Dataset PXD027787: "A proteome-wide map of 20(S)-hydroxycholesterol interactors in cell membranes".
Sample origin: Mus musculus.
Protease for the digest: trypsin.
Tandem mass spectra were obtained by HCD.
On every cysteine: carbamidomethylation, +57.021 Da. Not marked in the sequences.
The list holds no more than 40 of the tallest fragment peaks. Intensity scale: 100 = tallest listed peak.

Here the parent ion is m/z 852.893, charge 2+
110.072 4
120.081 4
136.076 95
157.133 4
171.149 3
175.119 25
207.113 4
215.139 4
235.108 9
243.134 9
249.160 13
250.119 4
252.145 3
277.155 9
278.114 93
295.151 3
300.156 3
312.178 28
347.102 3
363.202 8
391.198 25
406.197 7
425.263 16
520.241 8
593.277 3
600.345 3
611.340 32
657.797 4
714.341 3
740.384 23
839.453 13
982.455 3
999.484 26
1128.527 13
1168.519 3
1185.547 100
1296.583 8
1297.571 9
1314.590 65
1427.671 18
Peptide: [Carbamyl]-AYLEGECVEWLHR, 85% / anything else, 15%
PTMs: carbamylation on the N-terminus; Molecular formula: C75H109N21O23S; Calculated mass: 1703.7726 Da; Measured neutral mass: 1703.771 Da; Stretches of unproven order: A1-Y2
Peak labels: 110.07 -> H immonium | 136.08 -> Y immonium | 175.12 -> y1 | 215.14 -> internal-LE-CO | 243.13 -> internal-LE | 249.16 -> internal-YL-CO | 250.12 -> a2 | 277.16 -> internal-YL | 278.11 -> b2 | 295.15 -> y2-NH3 | 300.16 -> internal-LEG | 312.18 -> y2 | 347.10 -> internal-GEC | 363.20 -> a3 | 391.20 -> b3 | 406.20 -> internal-YLE | 425.26 -> y3 | 520.24 -> b4 | 593.28 -> y9 2+ | 611.34 -> y4 | 657.80 -> y10 2+ | 714.34 -> y11 2+ | 740.38 -> y5 | 839.45 -> y6 | 982.46 -> y7-NH3 | 999.48 -> y7 | 1128.53 -> y8 | 1168.52 -> y9-NH3 | 1185.55 -> y9 | 1296.58 -> y10-H2O | 1297.57 -> y10-NH3 | 1314.59 -> y10 | 1427.67 -> y11